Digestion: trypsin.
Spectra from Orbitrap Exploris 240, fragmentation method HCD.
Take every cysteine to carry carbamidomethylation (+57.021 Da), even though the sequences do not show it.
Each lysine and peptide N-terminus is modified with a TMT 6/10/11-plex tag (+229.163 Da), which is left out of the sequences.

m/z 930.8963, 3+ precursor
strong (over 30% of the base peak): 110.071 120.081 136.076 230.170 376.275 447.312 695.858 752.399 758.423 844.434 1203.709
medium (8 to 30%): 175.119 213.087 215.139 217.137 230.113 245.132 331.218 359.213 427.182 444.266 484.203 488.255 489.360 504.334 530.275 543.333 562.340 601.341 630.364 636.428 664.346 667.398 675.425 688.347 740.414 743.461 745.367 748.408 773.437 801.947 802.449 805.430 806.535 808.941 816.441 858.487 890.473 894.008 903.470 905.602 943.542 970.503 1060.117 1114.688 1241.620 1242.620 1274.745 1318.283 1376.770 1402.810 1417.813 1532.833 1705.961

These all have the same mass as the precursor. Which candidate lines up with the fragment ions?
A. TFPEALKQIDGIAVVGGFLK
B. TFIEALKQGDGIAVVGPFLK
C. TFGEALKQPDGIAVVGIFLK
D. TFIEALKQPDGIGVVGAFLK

C: TFGEALKQPDGIAVVGIFLK. Count the b and y ions that match: 4 for A, 4 for B, 13 for C and 4 for D.

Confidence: 0.99
Peak annotations: 376.275: y1 | 489.360: y2 | 636.428: y3 | 806.535: y5 | 905.602: y6 | 331.218: b1 | 664.346: b4 | 667.398: b8++ | 773.437: b10++ | 801.947: b11++ | 858.487: b12++ | 894.008: b13++ | 943.542: b14++ | 120.081: immonium F | 230.170: tag ion | 802.449: b11++ isotope